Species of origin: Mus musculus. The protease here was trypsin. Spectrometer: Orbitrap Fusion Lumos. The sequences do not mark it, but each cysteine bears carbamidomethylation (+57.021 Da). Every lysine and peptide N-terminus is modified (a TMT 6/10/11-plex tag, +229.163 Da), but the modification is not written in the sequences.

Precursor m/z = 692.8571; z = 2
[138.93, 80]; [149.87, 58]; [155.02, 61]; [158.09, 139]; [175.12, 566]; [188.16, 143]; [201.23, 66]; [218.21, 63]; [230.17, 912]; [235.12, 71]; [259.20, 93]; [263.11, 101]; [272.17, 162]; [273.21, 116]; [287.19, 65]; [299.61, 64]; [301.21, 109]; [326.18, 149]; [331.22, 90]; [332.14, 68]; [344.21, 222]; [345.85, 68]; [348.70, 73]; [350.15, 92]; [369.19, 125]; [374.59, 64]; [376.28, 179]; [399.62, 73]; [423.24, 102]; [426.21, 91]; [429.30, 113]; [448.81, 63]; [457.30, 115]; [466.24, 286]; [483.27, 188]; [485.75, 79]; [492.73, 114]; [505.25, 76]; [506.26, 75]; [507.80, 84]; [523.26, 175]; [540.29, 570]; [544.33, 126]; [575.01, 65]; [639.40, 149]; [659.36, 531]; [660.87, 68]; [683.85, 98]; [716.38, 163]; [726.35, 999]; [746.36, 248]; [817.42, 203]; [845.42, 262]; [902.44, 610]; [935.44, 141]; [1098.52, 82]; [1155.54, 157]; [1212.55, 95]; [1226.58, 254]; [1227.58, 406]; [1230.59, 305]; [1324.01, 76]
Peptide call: GGLSDGEGPPGGR [0.99]
Formula: C54[13C]4H94N17[15N]O21; Calculated monoisotopic mass: 1383.6945 Da; Bond coverage: 9 of 12; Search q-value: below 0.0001; Source protein: Synaptic vesicle glycoprotein 2A (Sv2a, Q9JIS5); Protein positions: 124-136; Protein's organism: Mus musculus; Precursor neutral mass: 1383.700 Da; Stretches of unproven order: P9-G12
Fragment matches: y8 (726.35); intact tag (230.17); b8 (902.44); y6 (540.29); y1 (175.12); b5 (659.36); y5-NH3 (466.24); b7 (845.42); b2 (344.21); a7 (817.42); y5 (483.27); y6-NH3 (523.26); b6 (716.38); y1-NH3 (158.09); b4 (544.33); y4-NH3 (369.19); b3 (457.30); a3 (429.30); precursor-H2O²⁺ (683.85); a1 (259.20); y12 (1098.52); b1 (287.19)